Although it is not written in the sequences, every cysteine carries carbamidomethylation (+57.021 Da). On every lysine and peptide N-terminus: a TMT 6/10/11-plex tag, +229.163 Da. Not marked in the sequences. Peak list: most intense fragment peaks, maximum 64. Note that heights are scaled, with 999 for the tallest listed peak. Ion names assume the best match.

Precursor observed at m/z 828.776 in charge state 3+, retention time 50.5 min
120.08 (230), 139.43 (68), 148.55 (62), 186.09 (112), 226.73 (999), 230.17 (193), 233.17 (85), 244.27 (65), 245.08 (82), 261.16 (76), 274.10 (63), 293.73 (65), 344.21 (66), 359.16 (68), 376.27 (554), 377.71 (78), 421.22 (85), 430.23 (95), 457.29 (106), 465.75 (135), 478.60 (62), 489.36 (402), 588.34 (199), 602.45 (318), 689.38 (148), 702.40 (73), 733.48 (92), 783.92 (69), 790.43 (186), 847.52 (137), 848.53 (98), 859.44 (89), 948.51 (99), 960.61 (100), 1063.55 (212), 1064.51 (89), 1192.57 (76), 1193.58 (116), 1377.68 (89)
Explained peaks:
y1 +K 376.27
y2 +I 489.36
y3 +L 602.45
y4 +M 733.48
y5 +N 847.52
y6 +L 960.61
b1 +N 344.21
b2 +I 457.29
b3 +M 588.34
b4 +T 689.38
b5 +T 790.43
b7 +SA 948.51
b8 +D 1063.55
b9 +E 1192.57
b11 +GQ 1377.68
y10-H2O++ 702.40
b6-H2O 859.44
int GQ 186.09
int FL-CO 233.17
int DE 245.08
int FL 261.16
int SAD 274.10
F immonium 120.08
intact tag 230.17
y5 isotope 848.53
Peptide: NIMTTSADEGQFLNMLIK
Confidence: 0.99
Calculated monoisotopic mass: 2483.3170 Da; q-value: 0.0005; From protein: Caffeoyl-CoA O-methyltransferase 1 (CCOAOMT1, O49499); Position in protein: 71-88; Specificity: one end was not made by the enzyme

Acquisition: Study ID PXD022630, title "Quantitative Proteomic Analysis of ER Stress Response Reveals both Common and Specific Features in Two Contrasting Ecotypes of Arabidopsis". The specimen is from Arabidopsis thaliana. Conditions of this sample: material: whole seedlings. For digestion, trypsin was used. Note that the data were acquired on Q Exactive with HCD fragmentation.